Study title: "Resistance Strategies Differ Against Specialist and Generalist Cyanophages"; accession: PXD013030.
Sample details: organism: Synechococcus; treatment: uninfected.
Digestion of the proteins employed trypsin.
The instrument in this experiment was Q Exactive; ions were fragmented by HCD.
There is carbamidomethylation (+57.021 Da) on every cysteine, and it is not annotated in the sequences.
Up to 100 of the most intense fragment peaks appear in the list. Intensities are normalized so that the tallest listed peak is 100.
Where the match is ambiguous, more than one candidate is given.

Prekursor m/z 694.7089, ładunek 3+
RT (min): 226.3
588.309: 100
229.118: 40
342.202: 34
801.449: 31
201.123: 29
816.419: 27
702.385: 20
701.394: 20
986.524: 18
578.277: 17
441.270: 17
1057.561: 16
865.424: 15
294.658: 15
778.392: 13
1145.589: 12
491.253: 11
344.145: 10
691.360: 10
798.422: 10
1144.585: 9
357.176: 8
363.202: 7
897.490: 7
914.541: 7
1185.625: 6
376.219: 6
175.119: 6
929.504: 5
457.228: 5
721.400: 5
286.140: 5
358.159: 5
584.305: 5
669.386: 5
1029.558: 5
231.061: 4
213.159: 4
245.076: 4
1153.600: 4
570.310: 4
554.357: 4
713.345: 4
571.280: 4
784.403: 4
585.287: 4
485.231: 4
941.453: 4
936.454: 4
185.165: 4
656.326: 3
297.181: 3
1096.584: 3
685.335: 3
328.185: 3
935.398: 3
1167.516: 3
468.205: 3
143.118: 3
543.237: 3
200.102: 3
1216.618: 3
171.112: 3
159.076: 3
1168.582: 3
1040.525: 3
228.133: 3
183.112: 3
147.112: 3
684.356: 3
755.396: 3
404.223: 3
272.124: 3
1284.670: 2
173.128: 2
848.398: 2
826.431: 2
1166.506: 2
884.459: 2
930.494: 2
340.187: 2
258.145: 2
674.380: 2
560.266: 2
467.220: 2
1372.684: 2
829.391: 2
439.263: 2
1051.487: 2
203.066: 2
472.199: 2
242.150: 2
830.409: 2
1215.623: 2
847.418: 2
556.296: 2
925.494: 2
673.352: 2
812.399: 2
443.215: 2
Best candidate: DLLVLDEVQAGLDIPSTQR (prob. 99%)
Modified residues: none
Formula: C90H152N24O32
Calculated monoisotopic mass: 2081.1004 Da
Error: +2.1 ppm
Intensity explained: 61%
Bonds covered: 16 of 18
Neutral mass: 2081.105 Da
Residues the ladder does not order: D1-L2, T17-Q18
Peak labels:
  175.119 y1
  404.223 y3
  491.253 y4
  588.309 y5
  294.658 y5^2
  701.394 y6
  816.419 y7
  929.504 y8
  986.524 y9
  1057.561 y10
  1185.625 y11
  229.118 b2
  342.202 b3
  441.270 b4
  554.357 b5
  669.386 b6
  798.422 b7
  897.490 b8
  1096.584 b10
  1153.600 b11
  571.280 y5-NH3
  584.305 y11-H2O^2
  201.123 a2
  143.118 int(GL-CO)
  171.112 int(GL)
  185.165 int(LV-CO)
  200.102 int(QA)
  213.159 int(LV)
  228.133 int(VQ)
  242.150 int(AGL)
  245.076 int(DE)
  286.140 int(GLD)
  328.185 int(VLD)
  344.145 int(DEV)
  357.176 int(EVQ)
  358.159 int(LDE)
  457.228 int(VLDE)